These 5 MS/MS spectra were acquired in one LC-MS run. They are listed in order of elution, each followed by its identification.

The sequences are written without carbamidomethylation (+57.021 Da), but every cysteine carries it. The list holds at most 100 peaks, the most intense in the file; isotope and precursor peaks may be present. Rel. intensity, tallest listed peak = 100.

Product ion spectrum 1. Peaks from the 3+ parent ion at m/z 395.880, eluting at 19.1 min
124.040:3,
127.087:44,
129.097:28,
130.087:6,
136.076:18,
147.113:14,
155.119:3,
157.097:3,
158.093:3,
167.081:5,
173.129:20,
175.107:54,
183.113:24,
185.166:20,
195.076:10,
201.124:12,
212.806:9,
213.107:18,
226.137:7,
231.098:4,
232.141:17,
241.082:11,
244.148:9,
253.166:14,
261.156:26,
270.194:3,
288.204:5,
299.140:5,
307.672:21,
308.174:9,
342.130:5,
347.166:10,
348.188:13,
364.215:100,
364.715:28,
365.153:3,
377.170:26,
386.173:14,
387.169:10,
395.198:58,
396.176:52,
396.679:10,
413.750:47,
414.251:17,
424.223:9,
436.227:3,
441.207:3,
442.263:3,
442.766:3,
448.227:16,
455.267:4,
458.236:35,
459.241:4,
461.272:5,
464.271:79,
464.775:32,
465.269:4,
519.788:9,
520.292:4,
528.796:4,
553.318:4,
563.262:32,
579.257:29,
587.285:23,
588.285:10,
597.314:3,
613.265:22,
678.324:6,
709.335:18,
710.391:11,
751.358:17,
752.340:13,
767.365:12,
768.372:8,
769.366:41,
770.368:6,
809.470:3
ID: EETVIRPGER
Confidence: high
Interpreted peaks:
- 458.236: y4+
- 307.672: y5++
- 364.215: y6++
- 413.750: y7++
- 464.271: y8++
- 528.796: y9++
- 158.093: y1-NH3+
- 441.207: y4-NH3+
- 597.314: y5-NH3+
- 809.470: y7-NH3+
- 455.267: y8-H2O++
- 519.788: y9-H2O++
- 241.082: b2-H2O+
- 342.130: b3-H2O+
- 710.391: b6-H2O+
- 231.098: a2+
- 308.174: y5++ M+1
- 364.715: y6++ M+1
- 414.251: y7++ M+1
- 459.241: y4+ M+1
- 464.775: y8++ M+1
- 520.292: y9-H2O++ M+1

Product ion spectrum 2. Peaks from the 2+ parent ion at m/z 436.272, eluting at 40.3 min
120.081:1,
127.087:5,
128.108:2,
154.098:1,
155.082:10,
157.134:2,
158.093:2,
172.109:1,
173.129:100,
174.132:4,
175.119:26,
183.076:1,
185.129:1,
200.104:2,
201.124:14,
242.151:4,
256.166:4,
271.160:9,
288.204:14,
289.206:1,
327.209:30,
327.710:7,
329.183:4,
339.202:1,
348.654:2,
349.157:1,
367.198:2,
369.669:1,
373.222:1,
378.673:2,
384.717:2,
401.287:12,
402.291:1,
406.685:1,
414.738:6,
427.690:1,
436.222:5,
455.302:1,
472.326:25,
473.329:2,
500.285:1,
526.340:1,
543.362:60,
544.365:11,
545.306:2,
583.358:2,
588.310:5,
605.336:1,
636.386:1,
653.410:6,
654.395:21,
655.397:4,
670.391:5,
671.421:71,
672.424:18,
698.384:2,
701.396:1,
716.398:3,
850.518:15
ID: SLQAALIR
Confidence: high
Interpreted peaks:
- 175.119: y1+
- 288.204: y2+
- 401.287: y3+
- 472.326: y4+
- 543.362: y5+
- 671.421: y6+
- 201.124: b2+
- 329.183: b3+
- 158.093: y1-NH3+
- 455.302: y4-NH3+
- 526.340: y5-NH3+
- 654.395: y6-NH3+
- 173.129: a2+
- 157.134: internal AL-CO
- 172.109: internal QA-CO
- 185.129: internal AL
- 200.104: internal QA
- 242.151: internal LQ
- 256.166: internal AAL
- 174.132: a2+ M+1
- 289.206: y2+ M+1
- 402.291: y3+ M+1
- 473.329: y4+ M+1
- 544.365: y5+ M+1
- 655.397: y6-NH3+ M+1
- 672.424: y6+ M+1

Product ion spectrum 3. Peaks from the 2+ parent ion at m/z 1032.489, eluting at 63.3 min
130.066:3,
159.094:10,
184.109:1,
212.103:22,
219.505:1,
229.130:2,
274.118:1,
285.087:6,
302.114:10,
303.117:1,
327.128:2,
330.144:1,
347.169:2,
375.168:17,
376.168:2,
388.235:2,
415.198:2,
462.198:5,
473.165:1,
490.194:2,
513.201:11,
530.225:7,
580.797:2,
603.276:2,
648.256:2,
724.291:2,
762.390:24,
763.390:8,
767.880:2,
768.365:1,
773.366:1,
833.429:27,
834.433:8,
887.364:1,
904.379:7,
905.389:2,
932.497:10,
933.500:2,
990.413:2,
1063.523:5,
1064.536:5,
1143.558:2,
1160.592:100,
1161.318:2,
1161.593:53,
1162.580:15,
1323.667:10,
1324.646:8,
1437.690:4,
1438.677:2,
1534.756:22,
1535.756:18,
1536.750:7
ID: WDLDPNYPMVAPNYAAAR
Confidence: high
Interpreted peaks:
- 388.235: y4+
- 762.390: y7+
- 833.429: y8+
- 932.497: y9+
- 1063.523: y10+
- 1160.592: y11+
- 580.797: y11++
- 1323.667: y12+
- 1437.690: y13+
- 1534.756: y14+
- 767.880: y14++
- 302.114: b2+
- 415.198: b3+
- 530.225: b4+
- 904.379: b7+
- 229.130: y2-NH3+
- 1143.558: y11-NH3+
- 724.291: b6-NH3+
- 887.364: b7-NH3+
- 274.118: a2+
- 184.109: internal PN-CO
- 212.103: internal PN
- 327.128: internal DPN
- 375.168: internal PNY
- 490.194: internal DPNY
- 159.094: Imm-W
- 303.117: b2+ M+1
- 376.168: internal PNY M+1
- 763.390: y7+ M+1
- 834.433: y8+ M+1
- 905.389: b7+ M+1
- 933.500: y9+ M+1
- 1161.593: y11+ M+1
- 1535.756: y14+ M+1
- 1536.750: y14+ M+2

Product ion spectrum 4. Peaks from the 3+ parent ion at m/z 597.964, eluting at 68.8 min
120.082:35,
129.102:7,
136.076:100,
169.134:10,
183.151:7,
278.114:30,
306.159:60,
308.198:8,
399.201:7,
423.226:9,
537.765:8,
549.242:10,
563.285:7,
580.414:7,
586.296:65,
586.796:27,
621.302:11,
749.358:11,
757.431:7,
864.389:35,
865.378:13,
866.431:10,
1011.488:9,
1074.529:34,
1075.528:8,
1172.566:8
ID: GGYFPVPPIDSLQDMR
Confidence: fairly high
Interpreted peaks:
- 306.159: y2+
- 549.242: y4+
- 749.358: y6+
- 864.389: y7+
- 1074.529: y9+
- 537.765: y9++
- 586.296: y10++
- 278.114: b3+
- 621.302: b6+
- 308.198: internal PPI
- 423.226: internal PPID
- 120.082: Imm-F
- 136.076: Imm-Y
- 586.796: y10++ M+1
- 1075.528: y9+ M+1

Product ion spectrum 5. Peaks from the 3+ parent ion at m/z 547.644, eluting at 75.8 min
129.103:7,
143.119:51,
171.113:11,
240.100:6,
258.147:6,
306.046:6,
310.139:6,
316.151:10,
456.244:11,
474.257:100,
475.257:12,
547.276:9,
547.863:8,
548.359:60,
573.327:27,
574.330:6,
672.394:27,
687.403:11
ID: GLSDLIEQIVVPTEK
Confidence: fairly high
Interpreted peaks:
- 474.257: y4+
- 573.327: y5+
- 672.394: y6+
- 171.113: b2+
- 258.147: b3+
- 129.103: y1-H2O+
- 456.244: y4-H2O+
- 143.119: a2+
- 316.151: internal LSD
- 475.257: y4+ M+1
- 574.330: y5+ M+1

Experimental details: Organism(s): Brucella abortus. Brucella abortus was exposed for 3 h to seven single stresses (serum, nutrient starvation, acid/heat/salt/osmotic, peroxide/nitric oxide, oxygen deficiency, iron limitation, polymyxin B) and a combined multi-stress, then compared with a control grown in tryptic soy broth. Label-free proteomics quantified the proteome changes, with two biological and two technical replicates per condition. Conditions of this sample: strain: 104-M; material: cells. Proteins were proteolysed with trypsin. Run on Q Exactive.